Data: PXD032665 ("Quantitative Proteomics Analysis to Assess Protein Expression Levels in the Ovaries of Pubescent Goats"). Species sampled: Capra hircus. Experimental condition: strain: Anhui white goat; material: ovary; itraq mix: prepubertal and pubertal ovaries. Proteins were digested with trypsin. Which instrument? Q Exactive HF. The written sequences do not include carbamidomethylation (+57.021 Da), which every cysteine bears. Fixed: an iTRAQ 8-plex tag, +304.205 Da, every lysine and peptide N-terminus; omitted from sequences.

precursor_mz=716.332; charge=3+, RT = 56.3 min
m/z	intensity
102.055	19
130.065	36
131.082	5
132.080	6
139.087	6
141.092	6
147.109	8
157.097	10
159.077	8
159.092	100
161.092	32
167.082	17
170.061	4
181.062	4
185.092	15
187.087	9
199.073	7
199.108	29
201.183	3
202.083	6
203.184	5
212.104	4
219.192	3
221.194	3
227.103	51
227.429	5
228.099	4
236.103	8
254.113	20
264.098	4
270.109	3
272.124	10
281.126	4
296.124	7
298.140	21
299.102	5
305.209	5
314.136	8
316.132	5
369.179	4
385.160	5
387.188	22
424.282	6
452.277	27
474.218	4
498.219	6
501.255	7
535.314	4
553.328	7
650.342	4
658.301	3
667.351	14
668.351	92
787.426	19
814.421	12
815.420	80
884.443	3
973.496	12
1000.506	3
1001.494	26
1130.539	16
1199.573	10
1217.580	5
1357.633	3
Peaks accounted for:
mz,ion
159.092,imm W
668.351,b3
815.420,b4
227.103,internal-PE
161.092,y2
199.108,internal-PE-CO
452.277,b1
1001.494,b5
387.188,y4
298.140,internal-PEA
102.055,imm E
787.426,a4
167.082,internal-PS-H2O
1130.539,b6
185.092,internal-PS
157.097,internal-PS-CO
272.124,y3-H2O
1199.573,b7-H2O
159.077,internal-SA
553.328,b2
202.083,internal-SN
498.219,internal-PSSPE
424.282,a1
305.209,intact tag
1217.580,b7
131.082,internal-SA-CO
369.179,y4-H2O
650.342,b3-H2O
212.104,internal-NP
535.314,b2-H2O
474.218,y5
658.301,y7
1357.633,b9-H2O
Shortlist:
1. FTDFWESASNPSSPEAA, 99%
Elemental formula: C89[13C]7H135N22[15N]O33 | Intensity explained: 75% | Bonds covered: 11 of 16 | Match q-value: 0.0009 | Species: Capra hircus | Precursor neutral mass: 2145.974 Da